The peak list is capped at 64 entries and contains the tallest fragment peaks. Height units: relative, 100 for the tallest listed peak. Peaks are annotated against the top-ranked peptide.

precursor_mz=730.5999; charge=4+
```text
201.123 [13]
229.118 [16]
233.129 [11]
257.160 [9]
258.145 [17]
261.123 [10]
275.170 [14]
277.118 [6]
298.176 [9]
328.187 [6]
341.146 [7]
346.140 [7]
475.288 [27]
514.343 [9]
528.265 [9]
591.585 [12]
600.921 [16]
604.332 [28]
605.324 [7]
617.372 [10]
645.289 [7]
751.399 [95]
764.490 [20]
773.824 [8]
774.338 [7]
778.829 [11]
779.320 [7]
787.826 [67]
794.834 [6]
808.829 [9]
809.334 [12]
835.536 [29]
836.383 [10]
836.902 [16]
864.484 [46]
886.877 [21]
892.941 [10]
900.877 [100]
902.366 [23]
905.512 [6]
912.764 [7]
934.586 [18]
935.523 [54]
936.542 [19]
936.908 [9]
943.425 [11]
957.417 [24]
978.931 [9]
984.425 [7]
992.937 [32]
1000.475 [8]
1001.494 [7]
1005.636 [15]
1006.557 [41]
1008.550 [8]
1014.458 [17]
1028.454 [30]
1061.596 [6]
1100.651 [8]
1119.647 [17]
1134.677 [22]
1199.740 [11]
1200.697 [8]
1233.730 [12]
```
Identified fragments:
m/z 275.170: y2
m/z 475.288: y4
m/z 604.332: y5
m/z 751.399: y6
m/z 864.484: y7
m/z 935.523: y8
m/z 1006.557: y9
m/z 1119.647: y10
m/z 892.941: y16++
m/z 1000.475: y18++
m/z 298.176: b3
m/z 645.289: b6
m/z 257.160: y2-H2O
m/z 258.145: y2-NH3
m/z 774.338: b7-H2O
Likeliest peptide: SPLMSEFQSQISSNPELAAIFESIQK and a calcium ion in place of two protons (+37.947 Da), position not fixed by the fragments - 90%
Protein: Cullin-associated NEDD8-dissociated protein 1 (CAND1, Q86VP6)
Position in protein: 1192-1217
Organism: Homo sapiens

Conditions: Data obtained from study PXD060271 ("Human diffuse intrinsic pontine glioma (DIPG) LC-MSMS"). Material from Homo sapiens was analysed. The proteins were cleaved with trypsin. MS/MS on Q Exactive HF, fragmentation by HCD.